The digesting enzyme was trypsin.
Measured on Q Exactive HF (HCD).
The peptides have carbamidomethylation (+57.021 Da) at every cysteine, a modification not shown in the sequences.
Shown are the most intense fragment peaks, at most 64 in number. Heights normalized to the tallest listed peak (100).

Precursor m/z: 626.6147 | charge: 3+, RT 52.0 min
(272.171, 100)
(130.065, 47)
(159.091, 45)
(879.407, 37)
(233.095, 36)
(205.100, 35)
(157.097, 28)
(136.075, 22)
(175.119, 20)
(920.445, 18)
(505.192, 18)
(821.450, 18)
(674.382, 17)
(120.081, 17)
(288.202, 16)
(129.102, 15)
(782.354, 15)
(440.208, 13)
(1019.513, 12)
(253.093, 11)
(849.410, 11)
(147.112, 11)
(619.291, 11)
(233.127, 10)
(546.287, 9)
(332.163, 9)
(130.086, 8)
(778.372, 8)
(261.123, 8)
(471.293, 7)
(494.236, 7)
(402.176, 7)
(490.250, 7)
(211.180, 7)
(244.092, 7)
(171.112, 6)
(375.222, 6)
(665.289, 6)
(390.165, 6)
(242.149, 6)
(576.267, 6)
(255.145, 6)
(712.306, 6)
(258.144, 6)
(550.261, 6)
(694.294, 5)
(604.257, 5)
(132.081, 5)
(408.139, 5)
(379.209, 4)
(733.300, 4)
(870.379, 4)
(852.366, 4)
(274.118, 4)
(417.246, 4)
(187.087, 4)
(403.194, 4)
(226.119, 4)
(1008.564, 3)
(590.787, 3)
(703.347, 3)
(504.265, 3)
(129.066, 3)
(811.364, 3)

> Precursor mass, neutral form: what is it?
1876.822 Da [(m/z − 1.00728) × 3].

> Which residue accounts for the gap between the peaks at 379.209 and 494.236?
The gap equals 115.027 and corresponds to aspartate (D), which has a residue mass of 115.027.

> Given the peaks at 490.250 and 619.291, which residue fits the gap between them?
The spacing of 129.041 matches glutamate (E), whose residue mass is 129.043.

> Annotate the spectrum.
147.112 -> y1 +K, 375.222 -> y3 +VE, 490.250 -> y4 +D, 619.291 -> y5 +E, 782.354 -> y6 +Y, 879.407 -> y7 +P, 440.208 -> y7^2+, 242.149 -> b2 +LQ, 379.209 -> b3 +H, 494.236 -> b4 +D, 712.306 -> b6 +MS, 129.102 -> y1-H2O, 130.086 -> y1-NH3, 258.144 -> y2-H2O, 694.294 -> b6-H2O, 390.165 -> PYE internal, 408.139 -> YED internal, 505.192 -> PYED internal, 604.257 -> PYEDV internal, 733.300 -> PYEDVE internal, 136.075 -> Y immonium, 159.091 -> W immonium

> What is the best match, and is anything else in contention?
* LQHDMSWTPYEDVEK - 99%
Apparently also in the isolation window: AGDWFKEELR (2+, m/z 625.81): 129.066 -> b2, 175.119 -> y1, 244.092 -> b3, 288.202 -> y2, 417.246 -> y3, 546.287 -> y4, 674.382 -> y5, 821.450 -> y6